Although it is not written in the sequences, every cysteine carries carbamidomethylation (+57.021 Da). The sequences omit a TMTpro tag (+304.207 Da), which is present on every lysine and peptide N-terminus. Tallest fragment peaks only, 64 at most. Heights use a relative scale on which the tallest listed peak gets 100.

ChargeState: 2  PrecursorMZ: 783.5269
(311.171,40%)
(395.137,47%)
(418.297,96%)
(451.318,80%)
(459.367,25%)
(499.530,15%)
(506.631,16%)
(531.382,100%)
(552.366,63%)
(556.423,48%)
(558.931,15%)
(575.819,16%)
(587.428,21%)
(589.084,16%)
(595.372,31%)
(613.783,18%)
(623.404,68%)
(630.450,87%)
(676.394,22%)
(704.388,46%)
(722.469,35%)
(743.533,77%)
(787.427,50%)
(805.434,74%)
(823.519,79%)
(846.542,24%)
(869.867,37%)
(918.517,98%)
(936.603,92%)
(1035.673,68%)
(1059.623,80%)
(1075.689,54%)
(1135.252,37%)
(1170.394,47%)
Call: LLVITVATK
Assignment confidence: 85%
Next best: LLVLTVATK, probability 15%
The sequence fits with Ile and with Leu.
Elemental formula: C61[13C]14H134N12[15N]4O18
Precursor mass error: -1.3 ppm
Backbone bonds with an ion: 8 of 8
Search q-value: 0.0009
Measured neutral mass: 1565.039 Da
Identified fragments (top candidate):
(311.171,40%) ?
(395.137,47%) ?
(418.297,96%) b1
(451.318,80%) y1
(459.367,25%) ?
(499.530,15%) ?
(506.631,16%) ?
(531.382,100%) b2
(552.366,63%) y2
(556.423,48%) ?
(558.931,15%) ?
(575.819,16%) ?
(587.428,21%) ?
(589.084,16%) ?
(595.372,31%) ?
(613.783,18%) ?
(623.404,68%) y3
(630.450,87%) b3
(676.394,22%) ?
(704.388,46%) ?
(722.469,35%) y4
(743.533,77%) b4
(787.427,50%) ?
(805.434,74%) ?
(823.519,79%) y5
(846.542,24%) ?
(869.867,37%) ?
(918.517,98%) ?
(936.603,92%) y6
(1035.673,68%) y7
(1059.623,80%) ?
(1075.689,54%) ?
(1135.252,37%) ?
(1170.394,47%) ?

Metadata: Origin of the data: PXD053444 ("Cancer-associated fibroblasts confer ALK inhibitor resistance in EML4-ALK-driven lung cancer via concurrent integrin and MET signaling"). The specimen is from Homo sapiens. Protein cleavage by trypsin. Acquisition instrument: Q Exactive.